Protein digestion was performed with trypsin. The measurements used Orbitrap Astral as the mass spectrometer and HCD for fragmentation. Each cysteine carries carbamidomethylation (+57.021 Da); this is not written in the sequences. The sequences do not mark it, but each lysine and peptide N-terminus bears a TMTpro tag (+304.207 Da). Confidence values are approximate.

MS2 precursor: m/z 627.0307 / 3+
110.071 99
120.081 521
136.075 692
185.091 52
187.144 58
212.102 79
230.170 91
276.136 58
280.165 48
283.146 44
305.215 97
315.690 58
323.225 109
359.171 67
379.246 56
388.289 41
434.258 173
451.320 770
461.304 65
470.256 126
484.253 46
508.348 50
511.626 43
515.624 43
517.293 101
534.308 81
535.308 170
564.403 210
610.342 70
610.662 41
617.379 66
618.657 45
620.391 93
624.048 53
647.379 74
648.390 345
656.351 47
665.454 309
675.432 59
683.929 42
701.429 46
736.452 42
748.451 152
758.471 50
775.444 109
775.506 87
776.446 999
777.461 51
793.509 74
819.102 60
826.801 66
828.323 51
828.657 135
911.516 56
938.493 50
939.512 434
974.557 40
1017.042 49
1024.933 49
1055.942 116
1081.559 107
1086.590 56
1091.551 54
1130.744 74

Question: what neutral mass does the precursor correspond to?
A neutral mass of 1878.070 Da follows from (m/z − 1.00728) × 3.

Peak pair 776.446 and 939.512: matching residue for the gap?
The gap comes to 163.066. The residue that fits is tyrosine (Y), residue mass 163.063.

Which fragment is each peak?
y1+ at 451.320, y2+ at 564.403, y3+ at 665.454, y4+ at 793.509, b1+ at 434.258, b2+ at 535.308, b3+ at 648.390, b4+ at 776.446, b5+ at 939.512, b6+ at 1086.590, y4-H2O+ at 775.506, b2-H2O+ at 517.293, a3+ at 620.391, a4+ at 748.451, a5+ at 911.516, int(FQ) at 276.136, immonium F at 120.081, immonium Y at 136.075, tag ion at 305.215

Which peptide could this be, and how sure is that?
ETLQYFQTLK, 99%